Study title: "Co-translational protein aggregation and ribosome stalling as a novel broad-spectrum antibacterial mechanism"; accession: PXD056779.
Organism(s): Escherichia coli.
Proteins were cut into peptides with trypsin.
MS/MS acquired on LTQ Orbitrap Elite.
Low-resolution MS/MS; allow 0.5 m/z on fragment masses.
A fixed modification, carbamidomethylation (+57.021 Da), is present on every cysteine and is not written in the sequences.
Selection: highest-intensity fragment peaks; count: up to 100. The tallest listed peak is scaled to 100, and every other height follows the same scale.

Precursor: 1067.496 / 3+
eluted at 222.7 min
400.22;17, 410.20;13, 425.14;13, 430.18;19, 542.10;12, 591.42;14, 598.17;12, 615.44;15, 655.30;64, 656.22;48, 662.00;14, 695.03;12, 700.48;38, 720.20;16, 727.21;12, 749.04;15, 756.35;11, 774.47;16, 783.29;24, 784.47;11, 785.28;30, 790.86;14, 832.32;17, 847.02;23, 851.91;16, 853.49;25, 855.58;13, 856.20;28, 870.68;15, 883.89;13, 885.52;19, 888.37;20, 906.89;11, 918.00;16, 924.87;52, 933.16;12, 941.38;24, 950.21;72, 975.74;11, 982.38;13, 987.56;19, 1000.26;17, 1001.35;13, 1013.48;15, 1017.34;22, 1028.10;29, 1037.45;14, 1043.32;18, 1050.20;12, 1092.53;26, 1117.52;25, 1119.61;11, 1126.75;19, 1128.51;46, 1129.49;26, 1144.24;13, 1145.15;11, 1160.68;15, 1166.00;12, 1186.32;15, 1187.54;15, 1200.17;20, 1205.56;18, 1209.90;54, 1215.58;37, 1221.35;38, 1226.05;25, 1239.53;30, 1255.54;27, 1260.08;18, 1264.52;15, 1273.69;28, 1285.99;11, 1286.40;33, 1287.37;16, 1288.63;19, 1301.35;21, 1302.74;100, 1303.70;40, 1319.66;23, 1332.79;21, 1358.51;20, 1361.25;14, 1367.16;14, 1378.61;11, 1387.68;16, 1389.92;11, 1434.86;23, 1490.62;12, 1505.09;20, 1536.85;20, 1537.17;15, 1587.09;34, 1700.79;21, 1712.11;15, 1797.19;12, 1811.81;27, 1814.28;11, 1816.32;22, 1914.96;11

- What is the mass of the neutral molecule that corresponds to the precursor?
  Evaluating 3 × (m/z − 1.00728) gives 3199.466 Da.

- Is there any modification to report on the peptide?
  Yes. Present: oxidation on M26.

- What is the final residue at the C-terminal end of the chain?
  R = arginine.

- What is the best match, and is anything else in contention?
  * FFNEQGFFWVSTPLITASDTEGAGEM[Oxidation]FR - near certain

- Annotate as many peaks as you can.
  598.17 is y4, 655.30 is y5, 783.29 is y7, 1013.48 is y9, 1128.51 is y10, 1215.58 is y11, 1286.40 is y12, 1387.68 is y13, 856.20 is y16++, 1811.81 is y17, 950.21 is y18++, 1092.53 is y20++, 1166.00 is y21++, 1239.53 is y22++, 1017.34 is b8, 1490.62 is b12, 1700.79 is b14, 1914.96 is b16, 1209.90 is b21++, 1273.69 is b23++, 784.47 is y7 isotope, 1129.49 is y10 isotope, 1287.37 is y12 isotope

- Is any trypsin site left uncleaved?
  None were missed.

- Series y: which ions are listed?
  y4, y5, y7, y9, y10, y11, y12, y13, y16, y17, y18, y20, y21 and y22.

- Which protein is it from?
  Asparagine--tRNA ligase (asnS, P58694), residues 151 to 178.